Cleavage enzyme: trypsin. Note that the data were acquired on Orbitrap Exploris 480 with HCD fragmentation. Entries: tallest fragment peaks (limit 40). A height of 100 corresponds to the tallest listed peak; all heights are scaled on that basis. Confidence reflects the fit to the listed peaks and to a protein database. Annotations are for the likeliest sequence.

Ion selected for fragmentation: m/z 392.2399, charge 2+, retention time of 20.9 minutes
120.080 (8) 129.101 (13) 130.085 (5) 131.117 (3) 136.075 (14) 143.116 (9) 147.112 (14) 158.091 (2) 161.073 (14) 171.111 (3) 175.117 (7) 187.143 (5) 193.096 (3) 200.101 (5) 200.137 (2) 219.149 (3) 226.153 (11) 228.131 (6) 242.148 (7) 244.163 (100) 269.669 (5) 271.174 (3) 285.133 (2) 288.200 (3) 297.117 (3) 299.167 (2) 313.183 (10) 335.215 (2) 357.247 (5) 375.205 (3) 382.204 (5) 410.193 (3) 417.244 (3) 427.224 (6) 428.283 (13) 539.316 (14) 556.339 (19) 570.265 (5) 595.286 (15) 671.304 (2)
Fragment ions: 147.112 [y1], 244.163 [y2], 357.247 [y3], 428.283 [y4], 556.339 [y5], 335.215 [y6^2], 228.131 [b3], 427.224 [b5], 129.101 [y1-H2O], 130.085 [y1-NH3], 226.153 [y2-H2O], 539.316 [y5-NH3], 200.137 [a3], 143.116 [internal-GL-CO], 171.111 [internal-GL], 200.101 [internal-QA], 242.148 [internal-LQ], 299.167 [internal-GLQ], 313.183 [internal-LQA]
Peptide: GGLQAIPK - 0.50; or GGLQALPK - 0.50
The sequence fits with Ile and with Leu.
Neutral mass: 782.465 Da